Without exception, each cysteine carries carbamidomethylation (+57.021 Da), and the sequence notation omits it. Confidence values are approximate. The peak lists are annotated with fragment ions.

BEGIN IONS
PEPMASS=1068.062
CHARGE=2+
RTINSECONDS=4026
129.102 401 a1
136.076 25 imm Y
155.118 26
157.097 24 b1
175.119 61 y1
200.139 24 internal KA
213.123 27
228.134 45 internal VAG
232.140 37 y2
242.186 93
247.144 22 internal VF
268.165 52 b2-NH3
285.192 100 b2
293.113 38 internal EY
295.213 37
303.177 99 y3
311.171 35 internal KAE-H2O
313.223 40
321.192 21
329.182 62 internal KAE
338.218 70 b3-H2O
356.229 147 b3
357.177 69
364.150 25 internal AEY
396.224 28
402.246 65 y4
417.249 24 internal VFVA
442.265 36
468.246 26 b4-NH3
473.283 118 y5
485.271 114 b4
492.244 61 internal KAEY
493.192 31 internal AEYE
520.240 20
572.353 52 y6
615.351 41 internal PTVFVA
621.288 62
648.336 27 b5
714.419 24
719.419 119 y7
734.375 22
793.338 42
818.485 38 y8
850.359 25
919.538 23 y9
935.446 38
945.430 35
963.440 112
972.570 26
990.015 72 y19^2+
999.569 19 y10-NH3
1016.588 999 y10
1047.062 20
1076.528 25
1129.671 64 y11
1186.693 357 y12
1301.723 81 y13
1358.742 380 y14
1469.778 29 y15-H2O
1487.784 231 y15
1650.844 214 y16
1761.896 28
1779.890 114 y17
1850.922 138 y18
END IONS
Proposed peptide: [Carbamyl]-IKAEYEGDGIPTVFVAVAGR
Confidence: very strong, 99%
Other contenders: -
Modifications: carbamylation on the N-terminus; Share of listed intensity explained: 85%; Protein match: Bifunctional phosphoribosylaminoimidazole carboxylase/phosphoribosylaminoimidazole succinocarboxamide synthetase (PAICS, P22234); Residues: 312-331; Order not fixed by the main ion series: none

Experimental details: In terms of species, the sample is from Homo sapiens. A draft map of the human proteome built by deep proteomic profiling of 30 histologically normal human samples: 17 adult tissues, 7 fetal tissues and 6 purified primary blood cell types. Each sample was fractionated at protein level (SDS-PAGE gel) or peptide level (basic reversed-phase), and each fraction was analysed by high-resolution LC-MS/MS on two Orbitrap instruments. Recorded for this sample: clinical group: histologically normal; time: fetal; material: ovary; extract: basic reversed-phase peptide fractionation; method: basic reversed-phase fractionation, LTQ Orbitrap Elite; fraction: 16. The digesting enzyme was trypsin. Fragment ions were generated by HCD.